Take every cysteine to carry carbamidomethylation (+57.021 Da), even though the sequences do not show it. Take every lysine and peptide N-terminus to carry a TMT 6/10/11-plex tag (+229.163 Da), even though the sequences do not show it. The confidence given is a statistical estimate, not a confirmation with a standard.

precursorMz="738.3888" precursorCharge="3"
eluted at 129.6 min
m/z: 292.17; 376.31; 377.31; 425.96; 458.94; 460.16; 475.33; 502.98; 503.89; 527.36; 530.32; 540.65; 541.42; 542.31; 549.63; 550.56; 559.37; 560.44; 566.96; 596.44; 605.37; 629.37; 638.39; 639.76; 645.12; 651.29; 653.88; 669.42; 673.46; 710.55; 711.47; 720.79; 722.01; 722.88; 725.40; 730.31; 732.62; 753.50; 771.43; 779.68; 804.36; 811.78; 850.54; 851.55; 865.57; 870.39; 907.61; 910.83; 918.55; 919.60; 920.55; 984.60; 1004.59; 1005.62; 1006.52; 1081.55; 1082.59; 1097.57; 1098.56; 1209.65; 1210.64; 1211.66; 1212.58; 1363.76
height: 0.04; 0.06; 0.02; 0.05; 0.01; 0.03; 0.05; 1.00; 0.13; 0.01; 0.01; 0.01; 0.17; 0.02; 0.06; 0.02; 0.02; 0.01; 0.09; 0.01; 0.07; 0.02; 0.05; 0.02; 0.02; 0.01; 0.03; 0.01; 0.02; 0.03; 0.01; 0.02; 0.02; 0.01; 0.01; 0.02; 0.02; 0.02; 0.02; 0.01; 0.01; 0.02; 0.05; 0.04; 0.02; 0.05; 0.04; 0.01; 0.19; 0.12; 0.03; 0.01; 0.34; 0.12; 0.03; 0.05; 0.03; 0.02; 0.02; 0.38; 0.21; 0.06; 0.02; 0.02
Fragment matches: y1 376.31 | y2 475.33 | y5 850.54 | y5^2+ 425.96 | y6 907.61 | y7 1004.59 | y7^2+ 502.98 | y8^2+ 566.96 | b5 771.43 | b6 918.55 | b7 1081.55 | b8 1209.65 | b8^2+ 605.37 | b9^2+ 653.88 | b10-H2O^2+ 673.46 | b7^2+ or b3-H2O 541.42 | y1 13C 377.31 | y7 13C 1005.62 | b7 13C 1082.59 | b8 13C 1210.64
Call: ELSPDFYQPGPDYVK (99%)
Formula: C98[13C]8H155N19[15N]2O30
Matched intensity: 72%
Bond coverage: 8 of 14
Protein: Junctophilin-1 (JPH1, Q9HDC5)
Organism: Homo sapiens
Neutral mass: 2212.145 Da
Order taken from the database: E1-D5, P11-Y13

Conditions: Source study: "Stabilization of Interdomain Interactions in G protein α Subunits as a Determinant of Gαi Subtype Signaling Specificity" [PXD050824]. Organism(s): Homo sapiens. Protease used: trypsin. Instrument: Orbitrap Fusion; fragmentation: CID. The fragment scans are low resolution (about ±0.5 m/z).